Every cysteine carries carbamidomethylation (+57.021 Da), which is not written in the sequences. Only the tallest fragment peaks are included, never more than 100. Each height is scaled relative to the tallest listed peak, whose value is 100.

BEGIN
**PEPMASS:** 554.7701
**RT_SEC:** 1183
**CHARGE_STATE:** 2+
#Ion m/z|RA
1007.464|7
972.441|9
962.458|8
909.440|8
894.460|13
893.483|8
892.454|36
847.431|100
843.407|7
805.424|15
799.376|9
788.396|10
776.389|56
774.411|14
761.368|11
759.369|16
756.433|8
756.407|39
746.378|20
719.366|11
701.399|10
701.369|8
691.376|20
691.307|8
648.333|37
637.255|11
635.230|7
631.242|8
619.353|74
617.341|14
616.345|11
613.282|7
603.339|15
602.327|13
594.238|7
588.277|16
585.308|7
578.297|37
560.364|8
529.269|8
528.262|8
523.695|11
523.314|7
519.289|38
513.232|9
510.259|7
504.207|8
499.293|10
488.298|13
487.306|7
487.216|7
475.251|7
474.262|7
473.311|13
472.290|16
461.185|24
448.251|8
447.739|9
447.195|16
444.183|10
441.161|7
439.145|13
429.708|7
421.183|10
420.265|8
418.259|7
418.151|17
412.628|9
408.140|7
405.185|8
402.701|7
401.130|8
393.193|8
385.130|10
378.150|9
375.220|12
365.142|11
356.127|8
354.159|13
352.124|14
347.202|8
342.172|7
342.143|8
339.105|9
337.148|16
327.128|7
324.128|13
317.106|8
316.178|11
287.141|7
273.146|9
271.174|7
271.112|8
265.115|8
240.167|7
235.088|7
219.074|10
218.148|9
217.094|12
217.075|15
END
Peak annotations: 218.148 = y2 +AK; 418.259 = y4 +IS; 578.297 = y5 +C; 691.376 = y6 +I; 805.424 = y7 +N; 892.454 = y8 +S; 1007.464 = y9 +D; 418.151 = b4; 788.396 = y7-17; 401.130 = b4-17; 513.232 = b5-18
Sequence: TDSNICISAK - 0.90
Precursor error: +2.4 ppm; Share of listed intensity explained: 13%; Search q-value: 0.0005; Protein match: Integrin beta-1-like isoform X1 (LOC109075518, A0A9Q9W0U0); Neutral mass: 1107.526 Da; Stretches of unproven order: I7-S8, A9-K10

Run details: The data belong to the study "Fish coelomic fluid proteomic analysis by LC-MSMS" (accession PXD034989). Proteolysis: trypsin. Acquisition was done on timsTOF Pro.